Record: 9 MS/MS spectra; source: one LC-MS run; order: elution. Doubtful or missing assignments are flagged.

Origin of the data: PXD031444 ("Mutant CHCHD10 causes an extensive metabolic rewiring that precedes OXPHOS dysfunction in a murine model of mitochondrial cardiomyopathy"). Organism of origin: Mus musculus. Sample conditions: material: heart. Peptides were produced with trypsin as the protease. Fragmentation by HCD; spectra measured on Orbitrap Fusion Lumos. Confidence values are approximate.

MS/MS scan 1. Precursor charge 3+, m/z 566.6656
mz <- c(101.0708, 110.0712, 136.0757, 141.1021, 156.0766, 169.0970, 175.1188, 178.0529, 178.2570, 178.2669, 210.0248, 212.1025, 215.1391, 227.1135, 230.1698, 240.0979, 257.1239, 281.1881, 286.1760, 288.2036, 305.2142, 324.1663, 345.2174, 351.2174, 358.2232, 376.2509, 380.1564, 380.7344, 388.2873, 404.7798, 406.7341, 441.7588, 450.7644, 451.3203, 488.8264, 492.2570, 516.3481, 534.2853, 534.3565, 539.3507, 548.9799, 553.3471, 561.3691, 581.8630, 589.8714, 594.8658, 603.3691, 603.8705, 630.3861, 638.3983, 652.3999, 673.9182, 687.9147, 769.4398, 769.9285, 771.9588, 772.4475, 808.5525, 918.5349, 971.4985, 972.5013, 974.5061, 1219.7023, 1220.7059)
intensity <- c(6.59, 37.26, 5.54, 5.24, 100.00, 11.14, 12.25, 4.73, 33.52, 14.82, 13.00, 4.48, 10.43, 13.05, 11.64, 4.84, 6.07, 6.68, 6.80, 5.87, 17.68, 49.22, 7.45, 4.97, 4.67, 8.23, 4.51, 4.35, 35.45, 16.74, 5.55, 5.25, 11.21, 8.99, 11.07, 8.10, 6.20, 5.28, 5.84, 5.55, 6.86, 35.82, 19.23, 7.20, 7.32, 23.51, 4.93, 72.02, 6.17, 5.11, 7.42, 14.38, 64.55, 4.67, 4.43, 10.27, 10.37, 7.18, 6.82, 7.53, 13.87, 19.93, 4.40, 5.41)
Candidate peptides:
#1 (+304.21)-AK(+304.21)PAETPAPAH - 99%
Fragment matches: Imm-H = 110.0712; internal PA-CO = 141.1021; y1 = 156.0766; internal PA = 169.0970; y2 = 227.1135; cleaved tag = 305.2142; y3 = 324.1663; b1 = 376.2509; b2 2+ = 404.7798; b4 2+ = 488.8264; y5 = 492.2570; b5 2+ = 553.3471; b6-H2O 2+ = 594.8658; b6 2+ = 603.8705; b7 2+ = 652.3999; b8 2+ = 687.9147; b10 2+ = 771.9588; b2 = 808.5525

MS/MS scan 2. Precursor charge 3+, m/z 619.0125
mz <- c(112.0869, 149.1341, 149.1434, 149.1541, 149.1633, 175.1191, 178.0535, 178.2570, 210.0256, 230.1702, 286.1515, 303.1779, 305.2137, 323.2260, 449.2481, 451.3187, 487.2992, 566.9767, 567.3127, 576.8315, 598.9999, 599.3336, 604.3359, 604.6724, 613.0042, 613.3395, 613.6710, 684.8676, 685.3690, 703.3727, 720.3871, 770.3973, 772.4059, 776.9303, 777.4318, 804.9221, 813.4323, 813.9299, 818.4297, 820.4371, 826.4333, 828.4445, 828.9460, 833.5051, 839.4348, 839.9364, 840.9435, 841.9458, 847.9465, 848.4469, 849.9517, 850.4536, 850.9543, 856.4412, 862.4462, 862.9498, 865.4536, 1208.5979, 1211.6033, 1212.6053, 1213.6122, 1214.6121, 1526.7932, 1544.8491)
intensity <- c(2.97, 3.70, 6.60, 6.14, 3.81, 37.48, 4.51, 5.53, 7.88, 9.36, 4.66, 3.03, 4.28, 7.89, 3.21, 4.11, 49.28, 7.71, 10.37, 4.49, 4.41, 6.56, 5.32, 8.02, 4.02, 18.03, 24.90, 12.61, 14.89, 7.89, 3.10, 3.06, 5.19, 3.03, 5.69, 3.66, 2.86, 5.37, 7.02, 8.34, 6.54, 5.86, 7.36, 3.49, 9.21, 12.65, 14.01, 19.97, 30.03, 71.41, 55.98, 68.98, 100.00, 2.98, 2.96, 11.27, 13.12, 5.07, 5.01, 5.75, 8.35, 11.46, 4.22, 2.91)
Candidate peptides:
#1 (+304.21)-TK(+304.21)YETDAIQR and a sodium ion in place of a proton (+21.982 Da), position not fixed by the fragments - 90%
Fragment matches: Imm-R-NH3 = 112.0869; y1 = 175.1191; y2-NH3 = 286.1515; y2 = 303.1779; cleaved tag = 305.2137; y4 = 487.2992; b4 2+ = 576.8315; p-H2O 3+ = 613.0042; p-NH3 3+ = 613.3395; p-NH3 3+ isotope = 613.6710; b6 2+ = 684.8676; y6-H2O = 685.3690; y6 = 703.3727; b7 2+ = 720.3871; b8 2+ = 776.9303; b8 2+ isotope = 777.4318; internal K(+304.21)YE(+21.98)T = 848.4469

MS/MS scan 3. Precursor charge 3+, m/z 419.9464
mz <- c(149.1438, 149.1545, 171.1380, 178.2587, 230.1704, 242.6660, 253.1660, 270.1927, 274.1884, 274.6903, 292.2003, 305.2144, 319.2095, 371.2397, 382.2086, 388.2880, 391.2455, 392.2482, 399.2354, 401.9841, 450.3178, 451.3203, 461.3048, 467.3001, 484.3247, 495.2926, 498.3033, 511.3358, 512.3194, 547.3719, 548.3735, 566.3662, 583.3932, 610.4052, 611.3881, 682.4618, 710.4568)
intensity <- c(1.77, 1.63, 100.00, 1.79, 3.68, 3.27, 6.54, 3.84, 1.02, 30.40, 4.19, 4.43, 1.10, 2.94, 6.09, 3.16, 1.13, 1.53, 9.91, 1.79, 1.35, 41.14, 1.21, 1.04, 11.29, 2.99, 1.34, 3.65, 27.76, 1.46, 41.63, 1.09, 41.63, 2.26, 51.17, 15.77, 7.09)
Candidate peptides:
#1 LRELVVPK(+304.21) - 99%
Fragment matches: b2-NH3 = 253.1660; b2 = 270.1927; y2 2+ = 274.6903; cleaved tag = 305.2144; a3 = 371.2397; b3-NH3 = 382.2086; b3 = 399.2354; y1 = 451.3203; a4 = 484.3247; b4-NH3 = 495.2926; internal RELV = 498.3033; b4 = 512.3194; y2 = 548.3735; a5 = 583.3932; b5 = 611.3881; a6 = 682.4618; b6 = 710.4568

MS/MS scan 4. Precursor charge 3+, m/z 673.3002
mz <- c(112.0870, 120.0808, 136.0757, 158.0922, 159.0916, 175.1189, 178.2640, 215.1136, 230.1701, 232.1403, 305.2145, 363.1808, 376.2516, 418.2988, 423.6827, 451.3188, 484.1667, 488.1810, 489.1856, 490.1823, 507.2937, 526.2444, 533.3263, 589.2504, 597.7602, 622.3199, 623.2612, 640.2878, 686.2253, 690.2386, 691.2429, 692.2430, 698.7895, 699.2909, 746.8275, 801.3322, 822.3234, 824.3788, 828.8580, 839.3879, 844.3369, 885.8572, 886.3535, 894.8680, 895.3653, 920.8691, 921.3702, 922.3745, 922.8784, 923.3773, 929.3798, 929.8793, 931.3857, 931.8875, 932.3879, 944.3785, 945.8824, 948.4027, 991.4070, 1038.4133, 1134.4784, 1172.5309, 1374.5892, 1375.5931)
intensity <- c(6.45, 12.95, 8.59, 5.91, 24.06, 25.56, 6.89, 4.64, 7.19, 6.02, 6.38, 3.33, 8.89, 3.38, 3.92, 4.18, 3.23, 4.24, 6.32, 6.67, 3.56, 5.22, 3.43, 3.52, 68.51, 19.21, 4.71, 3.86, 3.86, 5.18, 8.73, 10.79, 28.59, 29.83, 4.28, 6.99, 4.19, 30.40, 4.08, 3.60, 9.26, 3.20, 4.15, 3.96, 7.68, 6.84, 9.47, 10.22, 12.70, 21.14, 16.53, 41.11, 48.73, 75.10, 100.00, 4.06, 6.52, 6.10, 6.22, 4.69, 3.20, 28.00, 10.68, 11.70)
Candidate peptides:
#1 (+304.21)-AMDSDWFAQNYMGR with a sodium ion in place of a proton (+21.982 Da); the site is not settled - 90%
Fragment matches: Imm-R-NH3 = 112.0870; Imm-F = 120.0808; Imm-Y = 136.0757; y1-NH3 = 158.0922; Imm-W = 159.0916; y1 = 175.1189; y2-NH3 = 215.1136; y2 = 232.1403; cleaved tag = 305.2145; y3 = 363.1808; b1 = 376.2516; b2 = 507.2937; y4 = 526.2444; b3 = 622.3199; y5-NH3 = 623.2612; y5 = 640.2878; y11 2+ = 698.7895; y11 2+ isotope = 699.2909; y7 = 839.3879; y9 = 1172.5309

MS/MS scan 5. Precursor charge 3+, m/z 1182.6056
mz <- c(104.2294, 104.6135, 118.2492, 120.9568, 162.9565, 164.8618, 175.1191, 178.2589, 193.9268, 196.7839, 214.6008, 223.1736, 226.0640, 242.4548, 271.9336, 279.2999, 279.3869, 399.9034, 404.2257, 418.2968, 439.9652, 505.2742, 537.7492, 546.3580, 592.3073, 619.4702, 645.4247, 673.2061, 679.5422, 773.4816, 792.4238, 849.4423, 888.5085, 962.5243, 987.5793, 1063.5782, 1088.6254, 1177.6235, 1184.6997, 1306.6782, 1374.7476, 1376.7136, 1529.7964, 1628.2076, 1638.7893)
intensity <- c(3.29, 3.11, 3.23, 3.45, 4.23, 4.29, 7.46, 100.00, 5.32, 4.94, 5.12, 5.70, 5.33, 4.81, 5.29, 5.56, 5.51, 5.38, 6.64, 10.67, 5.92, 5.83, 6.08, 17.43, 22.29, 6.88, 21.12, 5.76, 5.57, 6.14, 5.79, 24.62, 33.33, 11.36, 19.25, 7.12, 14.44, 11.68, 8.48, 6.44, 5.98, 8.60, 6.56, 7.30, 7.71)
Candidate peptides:
#1 (+304.21)-LQVQDVTLGDGNTYVC(+57.02)TAQNTLGSISTTQR picked at isotope +1 - 95%
Fragment matches: y1 = 175.1191; y3 = 404.2257; b1 = 418.2968; y4 = 505.2742; b2 = 546.3580; y5 = 592.3073; b3 = 645.4247; b4 = 773.4816; y7 = 792.4238; y8 = 849.4423; b5 = 888.5085; y9 = 962.5243; b6 = 987.5793; y10 = 1063.5782; b7 = 1088.6254; y11 = 1177.6235; b8-NH3 = 1184.6997; y13 = 1376.7136

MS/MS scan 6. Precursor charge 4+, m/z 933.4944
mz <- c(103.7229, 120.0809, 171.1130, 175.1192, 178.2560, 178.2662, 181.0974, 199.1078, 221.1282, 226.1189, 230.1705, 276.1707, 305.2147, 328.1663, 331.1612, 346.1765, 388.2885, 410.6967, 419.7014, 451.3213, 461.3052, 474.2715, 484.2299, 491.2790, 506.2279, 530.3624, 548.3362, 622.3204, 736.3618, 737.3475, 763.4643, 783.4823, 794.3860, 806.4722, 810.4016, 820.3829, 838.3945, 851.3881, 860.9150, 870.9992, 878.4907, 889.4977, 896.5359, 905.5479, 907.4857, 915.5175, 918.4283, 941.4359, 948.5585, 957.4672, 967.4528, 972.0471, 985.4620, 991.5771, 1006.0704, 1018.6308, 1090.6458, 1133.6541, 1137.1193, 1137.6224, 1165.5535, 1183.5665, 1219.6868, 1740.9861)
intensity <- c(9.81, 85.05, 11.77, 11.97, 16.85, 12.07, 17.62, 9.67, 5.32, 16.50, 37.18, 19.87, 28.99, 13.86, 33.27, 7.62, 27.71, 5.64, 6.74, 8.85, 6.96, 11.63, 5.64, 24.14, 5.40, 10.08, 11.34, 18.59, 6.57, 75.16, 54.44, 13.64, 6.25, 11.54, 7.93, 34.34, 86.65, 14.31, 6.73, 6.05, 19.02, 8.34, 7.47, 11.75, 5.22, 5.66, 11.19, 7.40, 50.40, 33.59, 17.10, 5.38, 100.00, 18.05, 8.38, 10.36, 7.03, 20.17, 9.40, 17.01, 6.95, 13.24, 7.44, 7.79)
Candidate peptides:
#1 GEMDTFPTFK(+304.21)FDDPK(+304.21)FEVIDK(+304.21)PQS - 90%
Fragment matches: Imm-F = 120.0809; cleaved tag = 305.2147; internal TFP-H2O = 328.1663; y3 = 331.1612; internal TFP = 346.1765; y4 = 763.4643; internal PK(+304.21)FE = 806.4722; b12 2+ = 860.9150; y5 = 878.4907; internal PK(+304.21)FEV = 905.5479; b13 2+ = 918.4283; y11 2+ = 948.5585; y6 = 991.5771; y12 2+ = 1006.0704; internal PK(+304.21)FEVI = 1018.6308; y7 = 1090.6458; y14 2+ = 1137.1193; y14 2+ isotope = 1137.6224; y8 = 1219.6868

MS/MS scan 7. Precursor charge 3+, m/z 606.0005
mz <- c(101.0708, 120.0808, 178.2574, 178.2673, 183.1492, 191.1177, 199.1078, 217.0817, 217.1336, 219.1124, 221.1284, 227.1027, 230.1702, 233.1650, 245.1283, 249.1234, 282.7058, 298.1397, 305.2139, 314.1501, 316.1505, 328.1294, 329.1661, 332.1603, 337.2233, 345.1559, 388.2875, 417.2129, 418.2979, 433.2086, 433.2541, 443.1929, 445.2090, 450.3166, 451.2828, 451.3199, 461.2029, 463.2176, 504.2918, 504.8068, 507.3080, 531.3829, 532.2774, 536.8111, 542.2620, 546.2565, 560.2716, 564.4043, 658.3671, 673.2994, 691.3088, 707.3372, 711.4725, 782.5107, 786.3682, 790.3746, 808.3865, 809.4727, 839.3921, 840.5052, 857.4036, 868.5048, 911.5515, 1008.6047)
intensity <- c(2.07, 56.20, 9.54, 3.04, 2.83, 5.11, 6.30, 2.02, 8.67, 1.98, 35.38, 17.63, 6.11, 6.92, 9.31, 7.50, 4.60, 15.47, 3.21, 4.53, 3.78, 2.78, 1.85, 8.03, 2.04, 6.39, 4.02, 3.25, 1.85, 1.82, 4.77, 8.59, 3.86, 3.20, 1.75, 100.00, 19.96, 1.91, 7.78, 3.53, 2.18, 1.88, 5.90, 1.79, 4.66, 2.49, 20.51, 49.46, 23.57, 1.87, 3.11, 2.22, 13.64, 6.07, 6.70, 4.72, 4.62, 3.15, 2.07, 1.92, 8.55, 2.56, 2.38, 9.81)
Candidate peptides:
#1 TFPFSEVPEAFLK(+304.21) - 99%
Fragment matches: Imm-F = 120.0808; internal AF-CO = 191.1177; internal PE-CO = 199.1078; internal SE = 217.0817; internal FP-CO = 217.1336; internal AF = 219.1124; a2 = 221.1284; internal PE = 227.1027; internal FP = 245.1283; b2 = 249.1234; y2 2+ = 282.7058; internal PEA = 298.1397; cleaved tag = 305.2139; internal PFS-H2O = 314.1501; internal SEV = 316.1505; internal PFS = 332.1603; internal PEAF = 445.2090; y1 = 451.3199; internal PFSE = 461.2029; internal FSEV = 463.2176; y6 2+ = 504.8068; internal PFSEV = 560.2716; y2 = 564.4043; b6-H2O = 691.3088; y3 = 711.4725; y4 = 782.5107; b7-H2O = 790.3746; b7 = 808.3865; y5 = 911.5515; y6 = 1008.6047

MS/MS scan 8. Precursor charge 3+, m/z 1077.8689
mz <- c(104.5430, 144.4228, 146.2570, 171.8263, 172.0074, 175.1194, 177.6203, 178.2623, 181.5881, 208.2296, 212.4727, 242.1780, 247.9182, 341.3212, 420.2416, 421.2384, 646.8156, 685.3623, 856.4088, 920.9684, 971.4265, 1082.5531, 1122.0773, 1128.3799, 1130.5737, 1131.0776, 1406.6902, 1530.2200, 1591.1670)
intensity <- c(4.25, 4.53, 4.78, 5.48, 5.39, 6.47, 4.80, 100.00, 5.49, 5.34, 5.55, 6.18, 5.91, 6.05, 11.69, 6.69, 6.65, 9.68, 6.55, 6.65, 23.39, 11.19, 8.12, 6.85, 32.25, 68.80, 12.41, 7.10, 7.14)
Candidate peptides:
#1 (+304.21)-DTYGDDPVSNQNIQYFLDRFYLSR picked at isotope +1 - 75%
Fragment matches: y1 = 175.1194; b1 = 420.2416; y6 2+ = 421.2384; y5 = 685.3623; b5 = 856.4088; b6 = 971.4265; y18-NH3 2+ = 1122.0773; y18 2+ = 1130.5737; y18 2+ isotope = 1131.0776

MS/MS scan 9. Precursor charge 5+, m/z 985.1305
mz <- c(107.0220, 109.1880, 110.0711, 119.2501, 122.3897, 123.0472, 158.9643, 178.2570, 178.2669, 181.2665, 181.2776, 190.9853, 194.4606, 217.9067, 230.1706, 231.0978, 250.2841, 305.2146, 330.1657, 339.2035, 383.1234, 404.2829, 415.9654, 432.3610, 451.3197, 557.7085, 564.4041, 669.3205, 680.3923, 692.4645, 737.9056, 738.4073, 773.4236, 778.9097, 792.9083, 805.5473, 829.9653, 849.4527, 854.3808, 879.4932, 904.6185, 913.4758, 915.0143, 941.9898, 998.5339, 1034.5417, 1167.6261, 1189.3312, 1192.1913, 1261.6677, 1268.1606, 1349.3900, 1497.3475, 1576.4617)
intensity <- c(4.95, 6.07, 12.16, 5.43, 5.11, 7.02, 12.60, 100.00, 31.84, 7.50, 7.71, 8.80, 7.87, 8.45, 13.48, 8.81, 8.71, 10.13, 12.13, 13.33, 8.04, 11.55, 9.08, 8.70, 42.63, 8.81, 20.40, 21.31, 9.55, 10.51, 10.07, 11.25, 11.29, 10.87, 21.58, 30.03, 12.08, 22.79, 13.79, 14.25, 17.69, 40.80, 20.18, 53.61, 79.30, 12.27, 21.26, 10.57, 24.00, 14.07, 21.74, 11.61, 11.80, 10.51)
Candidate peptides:
#1 (+304.21)-VSQAGATDVQWHLQGLPLQSNEVTEVAVLADGC(+57.02)THVLQLK(+304.21) picked at isotope +1 - 95%
Fragment matches: Imm-H = 110.0711; internal TE = 231.0978; cleaved tag = 305.2146; internal EVT = 330.1657; internal PLQ = 339.2035; b1 = 404.2829; y1 = 451.3197; y2 = 564.4041; internal PLQSNE = 669.3205; y9 2+ = 680.3923; y3 = 692.4645; y10 2+ = 737.9056; y10 2+ isotope = 738.4073; y11 2+ = 773.4236; b12 2+ = 792.9083; y4 = 805.5473; y12 2+ = 829.9653; b13 2+ = 849.4527; y13 2+ = 879.4932; y5 = 904.6185; b14 2+ = 913.4758; y14 2+ = 915.0143; b15 2+ = 941.9898; b16 2+ = 998.5339; b8 = 1034.5417; b19 2+ = 1167.6261; b10 = 1261.6677; b21 2+ = 1268.1606